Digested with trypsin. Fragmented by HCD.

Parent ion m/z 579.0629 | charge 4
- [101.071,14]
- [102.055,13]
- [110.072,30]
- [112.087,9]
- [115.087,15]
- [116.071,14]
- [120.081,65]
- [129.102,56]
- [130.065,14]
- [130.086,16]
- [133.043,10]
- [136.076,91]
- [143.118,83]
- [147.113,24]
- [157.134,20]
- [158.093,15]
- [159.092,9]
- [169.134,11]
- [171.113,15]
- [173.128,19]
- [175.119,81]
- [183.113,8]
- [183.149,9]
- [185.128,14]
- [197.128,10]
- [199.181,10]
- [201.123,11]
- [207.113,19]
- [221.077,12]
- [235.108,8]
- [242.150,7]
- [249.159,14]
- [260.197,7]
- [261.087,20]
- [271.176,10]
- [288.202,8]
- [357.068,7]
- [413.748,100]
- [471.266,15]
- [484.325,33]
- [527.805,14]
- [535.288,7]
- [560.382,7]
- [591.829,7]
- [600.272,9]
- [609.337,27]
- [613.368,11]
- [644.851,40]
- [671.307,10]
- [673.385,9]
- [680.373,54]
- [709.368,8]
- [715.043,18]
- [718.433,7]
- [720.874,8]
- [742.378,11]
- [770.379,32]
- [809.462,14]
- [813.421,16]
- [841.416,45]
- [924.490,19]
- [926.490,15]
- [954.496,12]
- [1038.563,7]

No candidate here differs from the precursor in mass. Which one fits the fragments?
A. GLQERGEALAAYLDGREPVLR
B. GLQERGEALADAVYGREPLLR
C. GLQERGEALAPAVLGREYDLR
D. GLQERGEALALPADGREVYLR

Choice A, GLQERGEALAAYLDGREPVLR. b and y ions matched in the spectrum: 15 for A, 9 for B, 9 for C and 9 for D.

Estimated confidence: 0.99
Fragment annotation: Imm-Q at 101.071, Imm-E at 102.055, Imm-R-NH3 at 112.087, Imm-Y at 136.076, a2 at 143.118, internal-AL-CO at 157.134, y1-NH3 at 158.093, internal-PV-CO at 169.134, b2 at 171.113, y1 at 175.119, internal-AL at 185.128, internal-PV at 197.128, internal-AY-CO at 207.113, internal-AY at 235.108, internal-LQ at 242.150, a3 at 271.176, y2 at 288.202, y7(2+) at 413.748, y8(2+) at 471.266, y4 at 484.325, y9(2+) at 527.805, y10(2+) at 609.337, y5 at 613.368, y11(2+) at 644.851, y12(2+) at 680.373, y19(3+) at 715.043, b7 at 770.379, y7-NH3 at 809.462, a8 at 813.421, b8 at 841.416, y8-NH3 at 924.490, b9 at 954.496